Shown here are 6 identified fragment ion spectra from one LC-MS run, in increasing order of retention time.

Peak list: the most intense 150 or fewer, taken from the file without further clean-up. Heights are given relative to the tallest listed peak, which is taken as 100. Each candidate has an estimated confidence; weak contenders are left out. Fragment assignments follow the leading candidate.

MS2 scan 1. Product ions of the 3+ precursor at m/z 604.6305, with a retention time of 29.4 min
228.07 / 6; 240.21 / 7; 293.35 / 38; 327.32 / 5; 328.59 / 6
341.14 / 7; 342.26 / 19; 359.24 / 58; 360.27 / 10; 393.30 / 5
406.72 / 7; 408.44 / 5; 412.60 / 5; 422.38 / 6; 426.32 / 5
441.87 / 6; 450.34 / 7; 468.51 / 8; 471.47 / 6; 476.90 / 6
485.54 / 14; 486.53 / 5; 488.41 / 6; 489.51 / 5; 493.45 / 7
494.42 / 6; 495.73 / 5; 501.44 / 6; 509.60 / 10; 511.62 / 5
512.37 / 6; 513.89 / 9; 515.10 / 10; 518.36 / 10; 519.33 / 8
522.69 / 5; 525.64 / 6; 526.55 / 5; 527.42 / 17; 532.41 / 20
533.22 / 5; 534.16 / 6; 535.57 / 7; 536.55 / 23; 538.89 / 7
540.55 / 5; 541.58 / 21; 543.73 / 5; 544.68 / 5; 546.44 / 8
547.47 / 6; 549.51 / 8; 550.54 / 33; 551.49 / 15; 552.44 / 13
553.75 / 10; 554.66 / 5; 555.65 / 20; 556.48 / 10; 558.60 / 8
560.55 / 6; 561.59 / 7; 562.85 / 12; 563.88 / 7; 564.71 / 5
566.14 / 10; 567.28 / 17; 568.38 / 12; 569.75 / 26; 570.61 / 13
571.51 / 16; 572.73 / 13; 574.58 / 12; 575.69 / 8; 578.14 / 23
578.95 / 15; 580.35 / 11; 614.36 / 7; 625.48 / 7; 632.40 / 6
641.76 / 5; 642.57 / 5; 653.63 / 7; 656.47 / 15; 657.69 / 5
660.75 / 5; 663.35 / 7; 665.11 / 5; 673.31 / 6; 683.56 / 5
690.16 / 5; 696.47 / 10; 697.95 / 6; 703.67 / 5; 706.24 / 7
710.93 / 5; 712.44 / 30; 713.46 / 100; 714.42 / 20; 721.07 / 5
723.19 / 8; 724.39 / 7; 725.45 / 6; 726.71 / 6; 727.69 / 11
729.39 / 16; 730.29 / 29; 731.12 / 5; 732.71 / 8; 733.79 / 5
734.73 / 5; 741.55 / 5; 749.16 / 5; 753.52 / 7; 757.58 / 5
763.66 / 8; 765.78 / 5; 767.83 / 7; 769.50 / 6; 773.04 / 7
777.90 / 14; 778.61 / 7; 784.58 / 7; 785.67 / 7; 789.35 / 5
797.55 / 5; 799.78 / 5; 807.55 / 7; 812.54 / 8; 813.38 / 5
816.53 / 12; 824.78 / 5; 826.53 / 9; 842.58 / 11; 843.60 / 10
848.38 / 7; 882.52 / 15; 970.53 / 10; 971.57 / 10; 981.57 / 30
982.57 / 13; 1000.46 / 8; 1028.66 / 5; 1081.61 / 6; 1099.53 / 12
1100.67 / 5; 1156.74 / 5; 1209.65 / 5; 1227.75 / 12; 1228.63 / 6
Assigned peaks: y3 at 359.24 | y4 at 488.41 | y5^2 at 293.35 | y6 at 656.47 | y7 at 713.46 | y8 at 812.54 | y10 at 1028.66 | y10^2 at 515.10 | y15^2 at 729.39 | y16^2 at 777.90 | b4 at 468.51 | b8 at 784.58 | b10 at 1000.46 | b11 at 1099.53 | b11^2 at 550.54 | b12 at 1156.74 | b13 at 1227.75 | b15^2 at 727.69 | y3-NH3 at 342.26 | y7-NH3 at 696.47 | b11-H2O^2 at 541.58 | a5 at 527.42 | y3 13C at 360.27 | y7 13C at 714.42 | y8 13C at 813.38 | b11 13C at 1100.67 | b13 13C at 1228.63
Candidates:
1) EKPLSGGDSEVGAPQ[Deamidated]PSR: 0.95
Formula: C75H122N22O30
Monoisotopic mass: 1810.8697 Da
Protein: Protein bassoon (Bsn, O88737)
Observed mass: 1810.870 Da

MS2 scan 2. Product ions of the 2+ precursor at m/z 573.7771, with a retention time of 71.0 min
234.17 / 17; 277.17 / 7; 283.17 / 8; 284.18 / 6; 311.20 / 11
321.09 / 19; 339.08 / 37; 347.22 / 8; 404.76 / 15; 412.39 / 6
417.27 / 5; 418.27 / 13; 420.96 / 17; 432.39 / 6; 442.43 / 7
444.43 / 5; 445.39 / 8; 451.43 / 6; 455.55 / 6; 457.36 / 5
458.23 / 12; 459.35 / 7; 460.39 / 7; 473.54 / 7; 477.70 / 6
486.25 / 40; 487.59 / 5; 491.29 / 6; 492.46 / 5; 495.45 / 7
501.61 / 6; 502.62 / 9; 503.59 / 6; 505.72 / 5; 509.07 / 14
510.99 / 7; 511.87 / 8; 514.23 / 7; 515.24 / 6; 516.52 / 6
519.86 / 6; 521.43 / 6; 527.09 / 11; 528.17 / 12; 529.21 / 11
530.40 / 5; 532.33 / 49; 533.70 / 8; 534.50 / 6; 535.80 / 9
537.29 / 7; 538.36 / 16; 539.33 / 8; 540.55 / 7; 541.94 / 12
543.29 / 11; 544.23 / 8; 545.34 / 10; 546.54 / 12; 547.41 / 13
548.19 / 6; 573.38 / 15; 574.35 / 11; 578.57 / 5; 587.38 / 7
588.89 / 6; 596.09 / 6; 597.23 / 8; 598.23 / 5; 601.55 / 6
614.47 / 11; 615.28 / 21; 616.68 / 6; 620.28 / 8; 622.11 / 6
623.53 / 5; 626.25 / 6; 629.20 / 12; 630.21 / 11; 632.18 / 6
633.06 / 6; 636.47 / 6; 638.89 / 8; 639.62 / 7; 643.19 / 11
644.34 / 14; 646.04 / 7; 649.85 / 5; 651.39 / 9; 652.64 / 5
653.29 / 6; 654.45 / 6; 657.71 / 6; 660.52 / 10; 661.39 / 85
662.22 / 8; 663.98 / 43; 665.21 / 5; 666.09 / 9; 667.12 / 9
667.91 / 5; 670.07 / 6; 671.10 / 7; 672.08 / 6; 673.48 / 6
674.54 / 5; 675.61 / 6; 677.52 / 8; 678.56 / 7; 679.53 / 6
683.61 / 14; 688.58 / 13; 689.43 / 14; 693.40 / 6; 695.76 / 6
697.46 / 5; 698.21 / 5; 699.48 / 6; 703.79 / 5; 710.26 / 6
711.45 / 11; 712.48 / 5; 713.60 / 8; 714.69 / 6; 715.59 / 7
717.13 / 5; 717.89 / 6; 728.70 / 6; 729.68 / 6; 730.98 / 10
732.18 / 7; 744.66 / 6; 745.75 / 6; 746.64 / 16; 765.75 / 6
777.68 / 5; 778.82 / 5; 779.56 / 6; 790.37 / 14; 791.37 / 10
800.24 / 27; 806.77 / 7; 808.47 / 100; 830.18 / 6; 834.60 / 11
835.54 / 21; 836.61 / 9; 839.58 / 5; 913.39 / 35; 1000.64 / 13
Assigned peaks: y2 at 234.17 | y3 at 347.22 | y4 at 418.27 | y5 at 532.33 | y6 at 661.39 | y7 at 808.47 | y7^2 at 404.76 | b2 at 339.08 | b3 at 486.25 | b4 at 615.28 | b7 at 913.39 | y6-NH3 at 644.34 | b2-H2O at 321.09 | b4-H2O at 597.23 | a2 at 311.20 | a3 at 458.23 | y6 13C at 662.22
Candidates:
1) [Formyl]-FYFENALSK: 0.90
Formula: C55H75N11O16
Monoisotopic mass: 1145.5393 Da
Protein: Calcium/calmodulin-dependent protein kinase type II subunit delta (Camk2d, Q6PHZ2)
Observed mass: 1145.540 Da

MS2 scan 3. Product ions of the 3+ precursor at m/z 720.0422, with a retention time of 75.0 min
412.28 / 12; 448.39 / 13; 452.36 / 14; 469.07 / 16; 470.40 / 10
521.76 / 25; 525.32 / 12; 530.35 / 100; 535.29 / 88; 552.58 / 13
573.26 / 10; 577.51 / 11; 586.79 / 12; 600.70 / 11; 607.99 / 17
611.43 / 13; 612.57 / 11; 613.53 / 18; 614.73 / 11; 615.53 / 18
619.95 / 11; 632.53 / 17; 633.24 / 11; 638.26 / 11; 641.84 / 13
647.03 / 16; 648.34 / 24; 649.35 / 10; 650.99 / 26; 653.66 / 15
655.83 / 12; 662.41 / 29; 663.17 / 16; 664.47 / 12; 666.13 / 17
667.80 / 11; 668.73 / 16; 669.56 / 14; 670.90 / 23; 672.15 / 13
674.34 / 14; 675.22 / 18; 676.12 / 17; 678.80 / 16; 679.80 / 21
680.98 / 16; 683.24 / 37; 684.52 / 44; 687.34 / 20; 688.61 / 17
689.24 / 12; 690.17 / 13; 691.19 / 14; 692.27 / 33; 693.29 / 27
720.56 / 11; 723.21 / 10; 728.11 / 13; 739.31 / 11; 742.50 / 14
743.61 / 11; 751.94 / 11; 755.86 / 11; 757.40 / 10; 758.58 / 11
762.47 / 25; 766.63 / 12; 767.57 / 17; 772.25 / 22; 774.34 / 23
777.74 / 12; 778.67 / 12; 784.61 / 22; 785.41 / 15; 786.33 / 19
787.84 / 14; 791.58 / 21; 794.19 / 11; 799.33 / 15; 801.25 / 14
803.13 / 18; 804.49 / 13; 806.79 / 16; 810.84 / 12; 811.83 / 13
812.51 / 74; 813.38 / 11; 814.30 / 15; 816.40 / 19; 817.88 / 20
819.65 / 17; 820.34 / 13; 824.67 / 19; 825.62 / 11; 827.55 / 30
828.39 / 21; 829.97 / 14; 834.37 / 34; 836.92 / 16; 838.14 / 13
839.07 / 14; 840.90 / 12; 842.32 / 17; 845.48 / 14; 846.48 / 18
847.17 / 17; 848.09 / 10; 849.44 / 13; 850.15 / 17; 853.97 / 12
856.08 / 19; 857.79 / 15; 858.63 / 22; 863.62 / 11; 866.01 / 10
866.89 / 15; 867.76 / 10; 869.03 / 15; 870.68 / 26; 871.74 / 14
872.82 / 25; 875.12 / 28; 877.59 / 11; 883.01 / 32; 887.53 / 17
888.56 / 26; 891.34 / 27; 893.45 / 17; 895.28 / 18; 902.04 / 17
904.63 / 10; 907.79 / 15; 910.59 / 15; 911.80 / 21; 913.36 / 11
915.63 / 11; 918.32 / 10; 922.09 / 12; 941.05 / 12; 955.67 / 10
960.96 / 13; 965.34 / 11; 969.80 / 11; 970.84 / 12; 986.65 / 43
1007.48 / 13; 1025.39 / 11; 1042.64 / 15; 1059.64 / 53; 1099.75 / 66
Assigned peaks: y3 at 448.39 | y4 at 535.29 | y5 at 648.34 | y6 at 762.47 | y9 at 1059.64 | y9^2 at 530.35 | b5 at 452.36 | b9 at 915.63 | b10 at 986.65 | b11 at 1099.75 | b16^2 at 812.51 | y5 13C at 649.35
Candidates:
1) GPLALYGWGALPAENISLC[Carbamidomethyl]R: 0.99
Formula: C98H152N26O27S
Monoisotopic mass: 2157.1041 Da
Observed mass: 2157.105 Da

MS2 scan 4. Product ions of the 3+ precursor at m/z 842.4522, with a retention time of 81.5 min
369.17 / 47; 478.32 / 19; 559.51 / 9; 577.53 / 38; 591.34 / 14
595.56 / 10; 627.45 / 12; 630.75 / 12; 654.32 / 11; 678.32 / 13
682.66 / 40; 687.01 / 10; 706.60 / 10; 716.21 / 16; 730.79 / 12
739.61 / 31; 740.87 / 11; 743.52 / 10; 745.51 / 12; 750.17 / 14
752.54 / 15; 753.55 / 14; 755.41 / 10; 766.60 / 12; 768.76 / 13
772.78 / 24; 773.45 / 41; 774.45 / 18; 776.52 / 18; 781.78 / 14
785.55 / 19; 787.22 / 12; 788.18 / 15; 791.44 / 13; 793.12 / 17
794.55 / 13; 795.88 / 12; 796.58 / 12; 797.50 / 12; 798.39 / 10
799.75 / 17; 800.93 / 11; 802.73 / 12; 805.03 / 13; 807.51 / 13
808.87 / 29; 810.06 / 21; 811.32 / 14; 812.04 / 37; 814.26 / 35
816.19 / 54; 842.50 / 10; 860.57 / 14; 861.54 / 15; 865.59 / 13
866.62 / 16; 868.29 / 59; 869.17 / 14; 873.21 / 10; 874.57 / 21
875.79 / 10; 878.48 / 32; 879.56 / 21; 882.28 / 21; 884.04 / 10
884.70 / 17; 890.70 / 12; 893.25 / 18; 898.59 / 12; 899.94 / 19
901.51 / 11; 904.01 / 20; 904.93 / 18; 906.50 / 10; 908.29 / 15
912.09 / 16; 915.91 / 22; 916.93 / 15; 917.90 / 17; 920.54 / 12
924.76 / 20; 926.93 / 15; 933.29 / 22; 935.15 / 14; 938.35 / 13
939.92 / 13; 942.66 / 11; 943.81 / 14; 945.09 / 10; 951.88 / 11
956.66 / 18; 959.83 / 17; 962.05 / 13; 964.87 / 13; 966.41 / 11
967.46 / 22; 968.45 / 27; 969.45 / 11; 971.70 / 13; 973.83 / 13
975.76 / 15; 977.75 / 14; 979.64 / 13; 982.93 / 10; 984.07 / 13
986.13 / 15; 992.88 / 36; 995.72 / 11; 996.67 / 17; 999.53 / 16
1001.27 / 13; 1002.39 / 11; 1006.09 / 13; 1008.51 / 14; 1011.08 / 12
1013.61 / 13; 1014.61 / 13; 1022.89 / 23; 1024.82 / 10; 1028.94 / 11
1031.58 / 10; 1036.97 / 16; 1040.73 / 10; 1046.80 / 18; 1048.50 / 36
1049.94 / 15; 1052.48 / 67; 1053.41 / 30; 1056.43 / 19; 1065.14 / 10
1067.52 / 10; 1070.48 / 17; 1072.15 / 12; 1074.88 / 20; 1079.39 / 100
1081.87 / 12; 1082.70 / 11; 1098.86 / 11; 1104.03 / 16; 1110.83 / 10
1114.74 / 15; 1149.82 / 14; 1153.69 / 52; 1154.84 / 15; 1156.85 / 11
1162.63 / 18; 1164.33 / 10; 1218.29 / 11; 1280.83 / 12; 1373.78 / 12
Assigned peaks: y3 at 369.17 | y8 at 942.66 | y10 at 1153.69 | y12^2 at 682.66 | y13^2 at 739.61 | y16^2 at 868.29 | y17^2 at 924.76 | y19^2 at 1024.82 | y21^2 at 1081.87 | b5 at 478.32 | b6 at 591.34 | b7 at 678.32 | b8 at 791.44 | b9 at 878.48 | b11 at 1048.50 | b12 at 1162.63 | b14^2 at 687.01 | b18^2 at 884.70 | b21^2 at 1079.39 | b8-H2O at 773.45 | y10^2 or y5-H2O at 577.53 | b8-H2O 13C at 774.45 | b9 13C at 879.56 | y10 13C at 1154.84
Candidates:
1) [Formyl]-FSTGGLSISGLNPLPNPSYLLPPR: 0.85
Formula: C116H181N29O34
Monoisotopic mass: 2524.3326 Da
Protein: Alpha-internexin (Ina, P46660)
Observed mass: 2524.335 Da

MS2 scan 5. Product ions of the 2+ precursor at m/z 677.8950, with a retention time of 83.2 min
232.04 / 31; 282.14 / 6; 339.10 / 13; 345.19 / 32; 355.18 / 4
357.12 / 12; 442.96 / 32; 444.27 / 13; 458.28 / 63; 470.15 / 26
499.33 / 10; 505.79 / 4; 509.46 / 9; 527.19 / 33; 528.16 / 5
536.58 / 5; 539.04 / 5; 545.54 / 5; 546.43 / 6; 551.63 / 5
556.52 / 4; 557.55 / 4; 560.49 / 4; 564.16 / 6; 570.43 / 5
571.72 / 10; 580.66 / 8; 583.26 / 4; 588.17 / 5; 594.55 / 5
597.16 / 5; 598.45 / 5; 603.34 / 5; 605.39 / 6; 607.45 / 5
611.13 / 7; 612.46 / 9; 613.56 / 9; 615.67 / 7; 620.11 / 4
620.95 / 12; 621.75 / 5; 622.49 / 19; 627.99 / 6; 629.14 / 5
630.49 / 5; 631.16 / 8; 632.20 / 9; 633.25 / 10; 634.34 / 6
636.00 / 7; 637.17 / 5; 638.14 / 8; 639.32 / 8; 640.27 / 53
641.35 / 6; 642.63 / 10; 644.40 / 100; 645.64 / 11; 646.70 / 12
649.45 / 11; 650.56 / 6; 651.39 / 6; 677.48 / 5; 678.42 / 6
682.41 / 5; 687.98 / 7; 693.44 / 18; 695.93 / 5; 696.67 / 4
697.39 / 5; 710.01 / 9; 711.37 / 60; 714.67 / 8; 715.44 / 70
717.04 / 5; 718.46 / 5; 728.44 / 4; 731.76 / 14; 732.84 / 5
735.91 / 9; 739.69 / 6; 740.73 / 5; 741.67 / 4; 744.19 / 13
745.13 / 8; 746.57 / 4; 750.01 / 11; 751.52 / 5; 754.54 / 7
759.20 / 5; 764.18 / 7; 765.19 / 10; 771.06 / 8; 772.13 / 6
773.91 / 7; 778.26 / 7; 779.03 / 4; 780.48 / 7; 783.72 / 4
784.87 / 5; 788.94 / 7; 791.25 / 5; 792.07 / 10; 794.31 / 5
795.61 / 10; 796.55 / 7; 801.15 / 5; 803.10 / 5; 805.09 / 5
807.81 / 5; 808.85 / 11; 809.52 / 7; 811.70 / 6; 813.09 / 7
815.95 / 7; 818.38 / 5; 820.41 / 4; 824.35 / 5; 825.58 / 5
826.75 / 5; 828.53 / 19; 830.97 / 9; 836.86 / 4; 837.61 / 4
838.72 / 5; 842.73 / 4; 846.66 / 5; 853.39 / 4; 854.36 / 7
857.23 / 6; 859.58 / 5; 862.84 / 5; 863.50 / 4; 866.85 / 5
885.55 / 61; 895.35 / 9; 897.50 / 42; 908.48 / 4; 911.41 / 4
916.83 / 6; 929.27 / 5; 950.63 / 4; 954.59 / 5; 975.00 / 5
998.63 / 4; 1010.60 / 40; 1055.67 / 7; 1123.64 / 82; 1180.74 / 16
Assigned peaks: y2 at 232.04 | y3 at 345.19 | y4 at 458.28 | y5 at 644.40 | y6 at 715.44 | y7 at 828.53 | y8 at 885.55 | y9 at 998.63 | y10 at 1055.67 | b4 at 357.12 | b5 at 470.15 | b6 at 527.19 | b7 at 640.27 | b8 at 711.37 | b9 at 897.50 | b10 at 1010.60 | b11 at 1123.64 | b12 at 1180.74 | b3-H2O at 282.14 | b4-H2O at 339.10 | b8-H2O at 693.44 | b6 13C at 528.16 | b7 13C at 641.35
Candidates:
1) [Formyl]-IASGLGLAWIIGR: 0.90
Formula: C63H103N17O16
Monoisotopic mass: 1353.7769 Da
Protein: Glutathione S-transferase 3, mitochondrial (Mgst3, Q9CPU4)
Observed mass: 1353.775 Da

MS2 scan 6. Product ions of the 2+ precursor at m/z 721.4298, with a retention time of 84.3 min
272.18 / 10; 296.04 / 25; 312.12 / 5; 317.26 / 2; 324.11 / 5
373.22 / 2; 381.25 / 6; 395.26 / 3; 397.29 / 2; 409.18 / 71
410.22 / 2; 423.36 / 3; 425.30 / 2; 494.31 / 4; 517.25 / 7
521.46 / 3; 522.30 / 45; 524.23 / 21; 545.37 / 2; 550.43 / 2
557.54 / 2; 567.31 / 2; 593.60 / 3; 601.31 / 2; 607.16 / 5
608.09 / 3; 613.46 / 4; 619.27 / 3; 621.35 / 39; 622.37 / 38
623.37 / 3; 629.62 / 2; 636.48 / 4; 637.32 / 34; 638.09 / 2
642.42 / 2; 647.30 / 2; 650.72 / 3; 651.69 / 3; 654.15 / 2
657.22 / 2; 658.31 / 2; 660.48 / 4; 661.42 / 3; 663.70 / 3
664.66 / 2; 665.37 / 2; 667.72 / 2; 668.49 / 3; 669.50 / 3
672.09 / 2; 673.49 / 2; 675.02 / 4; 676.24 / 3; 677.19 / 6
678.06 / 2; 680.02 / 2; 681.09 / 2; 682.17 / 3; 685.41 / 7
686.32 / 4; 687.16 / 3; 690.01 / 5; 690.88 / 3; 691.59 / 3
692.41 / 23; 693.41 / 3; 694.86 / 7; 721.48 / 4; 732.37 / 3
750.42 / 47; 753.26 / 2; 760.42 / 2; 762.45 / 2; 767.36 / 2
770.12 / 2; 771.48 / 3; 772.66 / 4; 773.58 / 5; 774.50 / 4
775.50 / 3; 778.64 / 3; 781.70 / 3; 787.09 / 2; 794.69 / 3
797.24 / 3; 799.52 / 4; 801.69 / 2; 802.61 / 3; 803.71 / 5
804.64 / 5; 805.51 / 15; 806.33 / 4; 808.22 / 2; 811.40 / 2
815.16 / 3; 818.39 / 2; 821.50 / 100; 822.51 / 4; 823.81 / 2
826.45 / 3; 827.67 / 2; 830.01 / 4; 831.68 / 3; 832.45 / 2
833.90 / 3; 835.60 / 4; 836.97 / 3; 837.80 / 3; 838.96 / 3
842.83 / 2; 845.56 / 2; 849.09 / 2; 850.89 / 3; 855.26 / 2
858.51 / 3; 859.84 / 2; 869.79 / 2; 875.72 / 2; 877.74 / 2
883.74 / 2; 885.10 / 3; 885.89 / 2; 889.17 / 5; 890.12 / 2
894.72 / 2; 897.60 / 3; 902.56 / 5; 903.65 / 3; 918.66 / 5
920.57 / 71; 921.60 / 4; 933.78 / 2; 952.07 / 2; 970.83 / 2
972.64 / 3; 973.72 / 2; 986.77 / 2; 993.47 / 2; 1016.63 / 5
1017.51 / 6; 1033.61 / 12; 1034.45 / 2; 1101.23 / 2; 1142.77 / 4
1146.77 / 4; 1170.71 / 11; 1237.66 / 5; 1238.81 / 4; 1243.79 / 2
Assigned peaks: y2 at 272.18 | y4 at 524.23 | y5 at 637.32 | y6 at 750.42 | y7 at 821.50 | y8 at 920.57 | y10 at 1146.77 | y11 at 1243.79 | b3 at 296.04 | b5 at 522.30 | b6 at 621.35 | b7 at 692.41 | b8 at 805.51 | b9 at 918.66 | b11 at 1170.71 | y5-H2O at 619.27 | y6-H2O at 732.37 | a4 at 381.25 | a5 at 494.31 | y3 or b4 at 409.18 | y9 or b10 at 1033.61 | b7 13C at 693.41 | b8 13C at 806.33 | y7 13C at 822.51 | y8 13C at 921.60
Candidates:
1) [Formyl]-GLPLLVALLDHPR: 0.90
Formula: C67H112N18O17
Monoisotopic mass: 1440.8453 Da
Observed mass: 1440.845 Da

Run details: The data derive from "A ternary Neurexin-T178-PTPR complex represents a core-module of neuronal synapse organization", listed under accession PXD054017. The study's record names Mus musculus and Rattus norvegicus. Multi-epitope affinity purifications with many antibodies against synaptic proteins, using solubilized mouse brain membranes, were analysed by label-free MS to map trans-synaptic protein networks; IgG and target-knockout APs serve as negative controls. Knockdown of the tetraspanin T178B in cultured neurons tested its role in the Neurexin-T178-PTPR core module. Conditions of this sample: material: brain membrane fraction; treatment: affinity purification with anti-RTN4R; method: Orbitrap Elite, CID top10. The sample was digested using trypsin. Fragment masses are of low resolution, good to about 0.5 m/z.